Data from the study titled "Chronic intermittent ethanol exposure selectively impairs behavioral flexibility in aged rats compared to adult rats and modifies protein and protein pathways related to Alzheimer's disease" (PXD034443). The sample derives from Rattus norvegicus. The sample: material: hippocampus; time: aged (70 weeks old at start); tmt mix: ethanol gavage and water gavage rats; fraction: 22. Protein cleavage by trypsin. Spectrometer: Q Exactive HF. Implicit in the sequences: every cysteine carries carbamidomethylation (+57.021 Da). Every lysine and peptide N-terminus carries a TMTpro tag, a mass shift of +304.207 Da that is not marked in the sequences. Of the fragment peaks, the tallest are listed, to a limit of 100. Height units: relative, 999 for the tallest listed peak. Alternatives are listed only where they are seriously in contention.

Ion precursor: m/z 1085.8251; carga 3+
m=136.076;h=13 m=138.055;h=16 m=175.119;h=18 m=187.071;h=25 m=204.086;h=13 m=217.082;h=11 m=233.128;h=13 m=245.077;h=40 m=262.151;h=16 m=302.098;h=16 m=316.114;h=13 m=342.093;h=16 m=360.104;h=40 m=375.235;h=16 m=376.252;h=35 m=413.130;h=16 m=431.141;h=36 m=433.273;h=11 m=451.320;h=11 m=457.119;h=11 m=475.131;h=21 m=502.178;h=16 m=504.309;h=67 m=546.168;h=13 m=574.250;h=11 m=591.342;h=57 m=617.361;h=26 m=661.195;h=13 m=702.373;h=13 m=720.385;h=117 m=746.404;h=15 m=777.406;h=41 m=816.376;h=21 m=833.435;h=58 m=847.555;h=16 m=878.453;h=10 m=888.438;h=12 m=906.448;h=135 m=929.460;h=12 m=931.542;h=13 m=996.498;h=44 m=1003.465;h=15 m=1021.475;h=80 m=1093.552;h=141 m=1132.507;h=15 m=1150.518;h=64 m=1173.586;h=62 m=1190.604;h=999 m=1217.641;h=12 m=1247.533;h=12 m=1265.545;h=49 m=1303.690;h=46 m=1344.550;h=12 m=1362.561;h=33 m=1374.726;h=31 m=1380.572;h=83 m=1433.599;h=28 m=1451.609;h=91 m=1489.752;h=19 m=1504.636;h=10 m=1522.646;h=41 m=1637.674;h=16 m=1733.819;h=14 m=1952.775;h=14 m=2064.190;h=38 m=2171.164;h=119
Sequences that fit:
1. AGASEGEDEDDAADEDALPPYSELELSR, 0.99
Mods: only the fixed ones
Molecular formula: C129[13C]7H208N32[15N]2O58
Theoretical neutral mass: 3254.4547 Da
Error: -0.4 ppm
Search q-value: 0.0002
Fragment matches:
imm. Y	136.076
y1	175.119
internal EG	187.071
internal SE	217.082
internal ED	245.077
y2	262.151
internal GED	302.098
internal EGE	316.114
internal DED-18	342.093
internal DED	360.104
y3	375.235
b1	376.252
internal EGED	431.141
b2	433.273
internal DEDD	475.131
b3	504.309
internal PPYSE	574.250
b4	591.342
y5	617.361
b5-18	702.373
b5	720.385
y6	746.404
b6	777.406
y7	833.435
a7	878.453
b7-18	888.438
b7	906.448
y8	996.498
b8-18	1003.465
b8	1021.475
y9	1093.552
b9-18	1132.507
b9	1150.518
y10-17	1173.586
y10	1190.604
b10-18	1247.533
b10	1265.545
y11	1303.690
b11-18	1362.561
y12	1374.726
b11	1380.572
b12-18	1433.599
b12	1451.609
y13	1489.752
b13-18	1504.636
b13	1522.646
b14	1637.674
y15	1733.819
b17	1952.775